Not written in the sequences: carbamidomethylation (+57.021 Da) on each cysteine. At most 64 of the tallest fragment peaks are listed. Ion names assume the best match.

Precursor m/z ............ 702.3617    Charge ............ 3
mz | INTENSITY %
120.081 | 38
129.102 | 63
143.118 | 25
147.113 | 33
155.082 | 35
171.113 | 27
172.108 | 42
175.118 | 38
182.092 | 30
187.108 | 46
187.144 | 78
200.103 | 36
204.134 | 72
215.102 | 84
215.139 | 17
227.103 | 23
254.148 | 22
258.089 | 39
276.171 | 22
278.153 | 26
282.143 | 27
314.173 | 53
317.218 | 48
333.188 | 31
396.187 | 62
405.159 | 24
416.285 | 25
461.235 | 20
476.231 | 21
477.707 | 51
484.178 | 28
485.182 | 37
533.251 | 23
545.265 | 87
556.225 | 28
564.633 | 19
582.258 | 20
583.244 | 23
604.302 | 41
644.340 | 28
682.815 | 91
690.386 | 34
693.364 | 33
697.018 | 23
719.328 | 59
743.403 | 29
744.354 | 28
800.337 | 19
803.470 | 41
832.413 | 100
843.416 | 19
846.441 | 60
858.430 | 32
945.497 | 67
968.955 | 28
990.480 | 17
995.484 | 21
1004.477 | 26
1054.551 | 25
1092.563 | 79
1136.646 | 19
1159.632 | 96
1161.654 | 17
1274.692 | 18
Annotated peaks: 147.113 y1 +K, 204.134 y2 +G, 317.218 y3 +L, 416.285 y4 +V, 1159.632 y10, 846.441 y14²⁺, 200.103 b2 +QA, 129.102 y1-H2O, 187.108 y2-NH3, 182.092 b2-H2O, 282.143 b3-NH3, 396.187 b4-H2O, 800.337 b7-H2O, 172.108 a2, 405.159 int. PCF, 533.251 int. PCFK, 744.354 int. PEFEQI, 120.081 F immonium
Proposed sequence: QAVDPCFKPEFEQIVLGK (prob. 0.90)
Mods: only the fixed ones
Elemental formula: C96H149N23O28S
Precursor error: -1.4 ppm
Explained intensity: 31%
Source protein: Uridine phosphorylase (UPP1, F1N0Y0)
Protein's organism: Bos taurus
Precursor neutral mass: 2104.063 Da
Probably mixed in: DVVFLIDGSEGVR, charge 2, m/z 703.36; its peaks: 175.118 y1, 215.102 b2, 314.173 b3, 604.302 y6, 719.328 y7, 832.413 y8, 945.497 y9, 1092.563 y10

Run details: Sample source (organism): Bos taurus. Conditions of this sample: strain: Holstein; material: rumen epithelium. Proteolysis: trypsin. Acquired on Q Exactive HF with HCD.